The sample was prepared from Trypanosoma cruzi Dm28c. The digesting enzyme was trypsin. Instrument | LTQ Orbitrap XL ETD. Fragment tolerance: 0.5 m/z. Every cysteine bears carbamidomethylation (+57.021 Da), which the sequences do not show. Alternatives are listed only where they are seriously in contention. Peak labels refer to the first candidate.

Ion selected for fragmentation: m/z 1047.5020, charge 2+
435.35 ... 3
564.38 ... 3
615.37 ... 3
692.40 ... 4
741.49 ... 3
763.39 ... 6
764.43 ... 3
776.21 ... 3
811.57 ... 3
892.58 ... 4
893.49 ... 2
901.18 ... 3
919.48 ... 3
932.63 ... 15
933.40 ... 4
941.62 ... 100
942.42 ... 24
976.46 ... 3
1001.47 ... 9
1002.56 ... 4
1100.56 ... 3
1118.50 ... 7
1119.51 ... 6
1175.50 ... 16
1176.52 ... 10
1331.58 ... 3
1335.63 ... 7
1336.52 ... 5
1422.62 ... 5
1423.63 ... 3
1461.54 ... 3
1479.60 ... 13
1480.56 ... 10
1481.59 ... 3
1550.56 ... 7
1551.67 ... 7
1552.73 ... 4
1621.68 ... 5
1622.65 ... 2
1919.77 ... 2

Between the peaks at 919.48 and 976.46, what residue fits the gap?
The residue mass of glycine (G) is 57.02, which matches the gap of 56.98.

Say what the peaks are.
435.35: y3, 564.38: y4, 692.40: y5, 763.39: y6, 892.58: y7, 1118.50: y9, 1175.50: y10, 1335.63: y11, 1422.62: y12, 1479.60: y13, 1550.56: y14, 1621.68: y15, 811.57: y15++, 941.62: y17++, 615.37: b6, 919.48: b9, 976.46: b10, 1331.58: b13, 1919.77: b18, 1100.56: y9-H2O, 1461.54: y13-H2O, 932.63: y17-H2O++, 741.49: b8-H2O, 764.43: y6 isotope, 893.49: y7 isotope, 1176.52: y10 isotope, 1336.52: y11 isotope, 1423.63: y12 isotope, 1480.56: y13 isotope, 1551.67: y14 isotope, 1622.65: y15 isotope

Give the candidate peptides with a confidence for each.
{"VLPYAAGSCGPEEAQEFIR": "confident"}

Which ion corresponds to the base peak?
The ion observed at m/z 941.62 is y17++. It represents the last 17 residues (PYAAGSCGPEEAQEFIR), charge 2+.